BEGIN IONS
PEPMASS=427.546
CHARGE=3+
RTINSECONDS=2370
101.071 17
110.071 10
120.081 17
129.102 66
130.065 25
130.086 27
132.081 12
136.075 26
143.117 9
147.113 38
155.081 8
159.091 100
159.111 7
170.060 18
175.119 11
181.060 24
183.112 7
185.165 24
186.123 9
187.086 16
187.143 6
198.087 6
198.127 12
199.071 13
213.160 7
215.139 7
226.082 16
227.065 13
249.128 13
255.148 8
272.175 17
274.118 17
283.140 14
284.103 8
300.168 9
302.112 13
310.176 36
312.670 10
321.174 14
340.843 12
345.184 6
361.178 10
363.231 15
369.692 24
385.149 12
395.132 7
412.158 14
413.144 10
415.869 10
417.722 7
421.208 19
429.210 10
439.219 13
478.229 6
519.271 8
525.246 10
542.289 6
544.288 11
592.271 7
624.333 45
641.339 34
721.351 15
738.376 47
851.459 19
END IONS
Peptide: QDWLNGKEYK
Confidence in the match: confident, 99%
Other candidates: none
Chemical formula: C58H85N15O18; Calculated mass: 1279.6197 Da; Precursor neutral mass: 1279.616 Da
Peak identities:
101.071	a1
129.102	y1-H2O
130.086	y1-NH3
136.075	immonium Y
147.113	y1
159.091	immonium W
186.123	GK internal
226.082	b2-H2O
227.065	b2-NH3
272.175	WL-CO internal
274.118	DW-CO internal
300.168	WL internal
302.112	DW internal
310.176	y2
312.670	y5^2
361.178	y6-NH3^2
369.692	y6^2
412.158	b3-H2O
413.144	b3-NH3
417.722	y7-NH3^2
421.208	y3-H2O
429.210	NGKE internal
439.219	y3
478.229	GKEY internal
519.271	y8^2
525.246	b4-H2O
624.333	y5
721.351	y6-NH3
738.376	y6
851.459	y7

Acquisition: The sample derives from Homo sapiens. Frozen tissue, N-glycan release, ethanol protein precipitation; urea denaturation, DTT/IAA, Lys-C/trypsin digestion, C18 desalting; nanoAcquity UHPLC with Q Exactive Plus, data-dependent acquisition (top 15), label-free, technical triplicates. Sample details: material: lung tissue; clinical group: lung adenocarcinoma tumor; method: nanoLC-MS/MS, Q Exactive Plus, data-dependent, label-free. MS/MS fragmentation: HCD.